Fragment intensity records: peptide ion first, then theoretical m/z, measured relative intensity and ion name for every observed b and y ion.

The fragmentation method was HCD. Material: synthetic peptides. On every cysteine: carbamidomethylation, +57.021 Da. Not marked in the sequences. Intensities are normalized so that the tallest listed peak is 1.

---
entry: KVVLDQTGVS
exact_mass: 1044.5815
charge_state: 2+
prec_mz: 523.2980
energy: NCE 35
mz: [106.050,205.118,228.171,262.140,327.239,342.208,363.187,392.732,421.243,440.323,555.350,683.409,784.456,841.478,940.546]
h: [0.370,0.140,0.050,0.010,0.170,0.060,0.030,0.050,0.030,0.170,0.180,0.140,0.080,1.000,0.140]
assignment: ["y1","y2","b2","y3","b3","b6++","y4","b7++","b8++","b4","b5","b6","b7","b8","b9"]

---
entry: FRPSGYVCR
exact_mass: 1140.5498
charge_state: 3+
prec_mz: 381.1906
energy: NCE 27
mz: [175.119,217.613,273.145,299.144,304.177,335.150,354.677,419.697,434.218,488.262,497.748,545.283,597.281,654.303,708.346,741.335]
h: [0.200,0.100,0.040,0.030,0.130,0.930,0.020,0.030,1.000,0.040,0.090,0.720,0.100,0.070,0.420,0.040]
assignment: ["y1","y3++","b5++","y4++","b2","y2","b6++","y7++","y3","b4","y8++","b5","y4","y5","b6","y6"]

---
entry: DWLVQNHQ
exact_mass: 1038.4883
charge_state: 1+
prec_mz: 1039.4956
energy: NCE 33
mz: [147.076,284.135,302.114,398.178,415.198,514.266,526.237,625.305,642.325,738.389,756.367,893.426,924.469]
h: [0.140,0.810,1.000,0.430,0.800,0.230,0.250,0.230,0.030,0.090,0.060,0.120,0.060]
assignment: ["y1","y2","b2","y3","b3","b4","y4","y5","b5","y6","b6","b7","y7"]

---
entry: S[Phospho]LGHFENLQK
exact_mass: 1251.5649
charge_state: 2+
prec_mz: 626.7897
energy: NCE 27
mz: [147.113,275.171,281.090,338.111,388.255,458.238,475.170,486.749,489.708,502.298,543.291,622.238,631.341,751.281,778.409,865.324,915.468,972.490,978.408,1106.467]
h: [0.510,0.200,0.040,0.030,0.080,1.000,0.140,0.480,0.030,0.140,0.240,0.050,0.210,0.050,0.510,0.110,0.170,0.110,0.120,0.090]
assignment: ["y1","y2","b2","b3","y3","y7++","b4","y8++","b8++","y4","y9++","b5","y5","b6","y6","b7","y7","y8","b8","b9"]

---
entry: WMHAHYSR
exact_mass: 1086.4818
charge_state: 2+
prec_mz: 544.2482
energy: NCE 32
mz: [175.119,262.151,317.159,318.127,385.688,425.214,451.208,455.186,526.223,562.273,633.310,770.369,901.410]
h: [0.130,0.050,0.040,0.040,1.000,0.100,0.280,0.200,0.030,0.410,0.600,0.600,0.100]
assignment: ["y1","y2","y5++","b2","y6++","y3","y7++","b3","b4","y4","y5","y6","y7"]

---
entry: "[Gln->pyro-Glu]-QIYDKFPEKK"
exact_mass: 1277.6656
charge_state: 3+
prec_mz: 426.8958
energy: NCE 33
mz: [138.108,147.113,225.123,251.155,275.208,324.689,388.187,388.737,404.250,446.250,501.303,503.214,527.782,648.372,776.466,778.377,891.493]
h: [0.020,0.280,0.080,0.170,0.520,0.030,0.030,0.240,0.140,0.420,1.000,0.020,0.510,0.470,0.110,0.070,0.110]
assignment: ["y2++","y1","b2","y4++","y2","y5++","b3","y6++","y3","y7++","y4","b4","y8++","y5","y6","b6","y7"]